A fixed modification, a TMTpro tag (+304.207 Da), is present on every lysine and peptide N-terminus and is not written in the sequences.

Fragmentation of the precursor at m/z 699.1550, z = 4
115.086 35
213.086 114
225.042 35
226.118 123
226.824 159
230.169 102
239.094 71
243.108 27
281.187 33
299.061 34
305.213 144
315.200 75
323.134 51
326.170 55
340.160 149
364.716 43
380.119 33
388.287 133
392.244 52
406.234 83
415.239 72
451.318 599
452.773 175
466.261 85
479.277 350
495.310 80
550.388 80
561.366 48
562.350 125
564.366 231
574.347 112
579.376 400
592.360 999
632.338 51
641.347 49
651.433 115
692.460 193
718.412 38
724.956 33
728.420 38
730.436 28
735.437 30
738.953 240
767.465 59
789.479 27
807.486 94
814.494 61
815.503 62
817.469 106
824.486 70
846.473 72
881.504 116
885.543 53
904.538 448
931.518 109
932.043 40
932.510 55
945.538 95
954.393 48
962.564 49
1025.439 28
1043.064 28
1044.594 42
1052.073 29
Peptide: SSIPQNIKGNNQPDIQK
Reliability: secure
Theoretical neutral mass: 2792.5966 Da
Precursor error: -2.0 ppm
Share of listed intensity explained: 74%
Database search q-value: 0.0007
Peptide ends: one end was not made by the enzyme
Ions assigned:
115.086 35 unassigned
213.086 114 int(PD)
225.042 35 unassigned
226.118 123 int(PQ)
226.824 159 unassigned
230.169 102 unassigned
239.094 71 unassigned
243.108 27 int(QN)
281.187 33 unassigned
299.061 34 unassigned
305.213 144 tag ion
315.200 75 unassigned
323.134 51 unassigned
326.170 55 int(PDI)
340.160 149 int(PQN)
364.716 43 unassigned
380.119 33 unassigned
388.287 133 unassigned
392.244 52 b_1
406.234 83 unassigned
415.239 72 unassigned
451.318 599 y_1
452.773 175 y_5++
466.261 85 unassigned
479.277 350 b_2
495.310 80 unassigned
550.388 80 unassigned
561.366 48 y_2-H2O
562.350 125 y_2-NH3
564.366 231 a_3
574.347 112 b_3-H2O
579.376 400 y_2
592.360 999 b_3
632.338 51 unassigned
641.347 49 unassigned
651.433 115 unassigned
692.460 193 y_3
718.412 38 int(KGNN)
724.956 33 unassigned
728.420 38 unassigned
730.436 28 b_8-NH3++
735.437 30 unassigned
738.953 240 b_8++
767.465 59 b_9++
789.479 27 y_4-H2O
807.486 94 y_4
814.494 61 unassigned
815.503 62 unassigned
817.469 106 b_5
824.486 70 b_10++
846.473 72 unassigned
881.504 116 b_11++
885.543 53 int(PQNIK)
904.538 448 y_5
931.518 109 b_6
932.043 40 y_11++
932.510 55 unassigned
945.538 95 b_12++
954.393 48 unassigned
962.564 49 unassigned
1025.439 28 unassigned
1043.064 28 b_14-NH3++
1044.594 42 b_7
1052.073 29 unassigned

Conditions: The proteins underwent trypsin digestion. Instrument of acquisition: Orbitrap Fusion Lumos.